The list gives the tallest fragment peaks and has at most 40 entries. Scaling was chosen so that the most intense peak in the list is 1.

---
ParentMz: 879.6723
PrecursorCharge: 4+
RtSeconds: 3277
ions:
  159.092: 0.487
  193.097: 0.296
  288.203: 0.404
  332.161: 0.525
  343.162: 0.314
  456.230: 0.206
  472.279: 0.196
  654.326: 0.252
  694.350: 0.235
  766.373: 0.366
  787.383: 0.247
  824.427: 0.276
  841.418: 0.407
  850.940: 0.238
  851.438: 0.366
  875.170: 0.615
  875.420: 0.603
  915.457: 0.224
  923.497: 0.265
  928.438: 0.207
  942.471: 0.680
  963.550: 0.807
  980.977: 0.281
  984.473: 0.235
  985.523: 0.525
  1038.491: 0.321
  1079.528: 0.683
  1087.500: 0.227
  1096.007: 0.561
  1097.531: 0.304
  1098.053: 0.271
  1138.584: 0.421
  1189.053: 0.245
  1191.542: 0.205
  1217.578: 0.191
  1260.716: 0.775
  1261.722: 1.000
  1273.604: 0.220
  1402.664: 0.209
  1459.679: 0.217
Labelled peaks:
288.203 y2 +LR
694.350 y5 +YNE
841.418 y6 +F
942.471 y7 +T
1079.528 y8 +H
1402.664 y10 +WH
923.497 b8
1138.584 b10 +TN
1087.500 y16-H2O^2
654.326 b11-NH3^2
875.170 precursor-H2O^4
159.092 imm. W
875.420 precursor-H2O^4 M+1
Leading candidate: YPIEHGIITNWDDMEK(cm)IWHHTFYNELR [very low]

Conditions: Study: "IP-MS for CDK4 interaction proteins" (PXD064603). The biological source of the sample is Homo sapiens. Experimental condition: strain: HEK-293T; material: cells; genotype: Flag empty vector; treatment: anti-Flag immunoprecipitation; time: 48 h after transfection; extract: Flag M2-agarose pull-down, SDS-PAGE. The digest was prepared with trypsin. Instrument = Orbitrap Fusion Lumos; fragmentation = HCD.